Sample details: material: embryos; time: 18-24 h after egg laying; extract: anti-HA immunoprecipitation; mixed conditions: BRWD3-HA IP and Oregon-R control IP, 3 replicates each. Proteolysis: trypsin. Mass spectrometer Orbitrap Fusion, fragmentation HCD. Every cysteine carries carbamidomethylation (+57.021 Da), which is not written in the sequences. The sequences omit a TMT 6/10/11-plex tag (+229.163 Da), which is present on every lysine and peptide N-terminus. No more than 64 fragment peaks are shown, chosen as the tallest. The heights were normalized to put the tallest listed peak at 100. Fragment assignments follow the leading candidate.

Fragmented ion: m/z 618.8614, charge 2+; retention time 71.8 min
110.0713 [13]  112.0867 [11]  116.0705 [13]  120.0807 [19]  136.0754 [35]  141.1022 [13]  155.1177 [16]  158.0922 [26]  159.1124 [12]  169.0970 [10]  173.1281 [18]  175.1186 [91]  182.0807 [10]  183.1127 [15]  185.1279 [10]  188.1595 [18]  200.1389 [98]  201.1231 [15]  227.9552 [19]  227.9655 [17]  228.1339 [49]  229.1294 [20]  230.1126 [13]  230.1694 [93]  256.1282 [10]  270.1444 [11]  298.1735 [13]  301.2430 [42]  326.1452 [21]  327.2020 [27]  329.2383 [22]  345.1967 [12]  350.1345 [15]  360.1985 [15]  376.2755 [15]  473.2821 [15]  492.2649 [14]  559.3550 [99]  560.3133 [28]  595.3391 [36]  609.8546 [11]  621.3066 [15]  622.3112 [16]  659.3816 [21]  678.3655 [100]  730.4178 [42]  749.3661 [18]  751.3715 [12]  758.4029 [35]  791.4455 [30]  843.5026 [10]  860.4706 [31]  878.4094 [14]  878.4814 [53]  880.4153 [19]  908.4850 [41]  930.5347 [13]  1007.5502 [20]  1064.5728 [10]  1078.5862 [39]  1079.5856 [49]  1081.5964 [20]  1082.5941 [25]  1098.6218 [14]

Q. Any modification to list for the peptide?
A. No, none to report.

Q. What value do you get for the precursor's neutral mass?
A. 1235.708 Da; that is (m/z − 1.00728) times 2.

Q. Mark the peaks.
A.
| m/z | ion |
|---|---|
| 175.1186 | y1 |
| 559.3550 | y5 |
| 908.4850 | y8 |
| 329.2383 | b1 |
| 678.3655 | b4 |
| 791.4455 | b5 |
| 878.4814 | b6 |
| 158.0922 | y1-NH3 |
| 229.1294 | y2-NH3 |
| 860.4706 | b6-H2O |
| 301.2430 | a1 |
| 609.8546 | precursor-H2O 2+ |
| 350.1345 | internal SFD |
| 112.0867 | R-NH3 immonium |
| 120.0807 | F immonium |
| 230.1694 | cleaved tag |

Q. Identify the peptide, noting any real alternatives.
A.
- VSFDLSLAR: 0.99